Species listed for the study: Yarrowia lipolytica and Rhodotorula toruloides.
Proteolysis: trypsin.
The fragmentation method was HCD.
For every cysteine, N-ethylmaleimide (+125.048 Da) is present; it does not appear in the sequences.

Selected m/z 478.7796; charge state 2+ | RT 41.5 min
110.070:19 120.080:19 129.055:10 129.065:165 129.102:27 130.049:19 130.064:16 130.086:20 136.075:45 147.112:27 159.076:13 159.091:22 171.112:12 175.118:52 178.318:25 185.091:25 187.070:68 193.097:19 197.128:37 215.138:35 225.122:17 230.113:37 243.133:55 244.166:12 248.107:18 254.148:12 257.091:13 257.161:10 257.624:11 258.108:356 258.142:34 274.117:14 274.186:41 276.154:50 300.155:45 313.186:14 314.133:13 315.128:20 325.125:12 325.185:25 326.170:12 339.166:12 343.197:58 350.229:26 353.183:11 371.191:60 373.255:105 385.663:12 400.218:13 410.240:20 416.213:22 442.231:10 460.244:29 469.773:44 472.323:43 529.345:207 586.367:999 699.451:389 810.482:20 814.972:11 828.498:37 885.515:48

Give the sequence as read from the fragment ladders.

Precursor record: m/z 478.7796 | charge 2+ | neutral mass 955.545 Da.

Stepping through the y ions from the C-terminus, beginning from water plus a proton (19.018):
y1 175.118: +156.100 = R
y2 274.186: +99.068 = V
y3 373.255: +99.069 = V
y4 472.323: +99.068 = V
y5 529.345: +57.022 = G
y6 586.367: +57.022 = G
y7 699.451: +113.084 = L/I
y8 828.498: +129.047 = E
y9 885.515: +57.017 = G
Difference between MH+ and the last y ion: 71.04 = A

From the N-terminus, the b series, with one proton (1.007) as its origin:
b? 129.065: +128.058 = a gap, perhaps Q, or A + G
b? 258.108: +129.043 = E
b? 371.191: +113.083 = L/I

The match is the peptide AGELGGVVVR. Its calculated mass is 955.545 Da. Caveat: nothing in these steps tells L from I.

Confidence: almost certain
Assignments: 129.065 is b2, 159.076 is int GE-CO, 171.112 is int LG, 175.118 is y1, 187.070 is int GE, 215.138 is int EL-CO, 225.122 is int EL-H2O, 230.113 is a3, 243.133 is int EL, 257.161 is y2-NH3, 258.108 is b3, 274.186 is y2, 300.155 is int GEL, 313.186 is int GGVV, 343.197 is a4, 350.229 is y7++, 353.183 is b4-H2O, 371.191 is b4, 373.255 is y3, 469.773 is precursor-H2O++, 472.323 is y4, 529.345 is y5, 586.367 is y6, 699.451 is y7, 810.482 is y8-H2O, 828.498 is y8, 885.515 is y9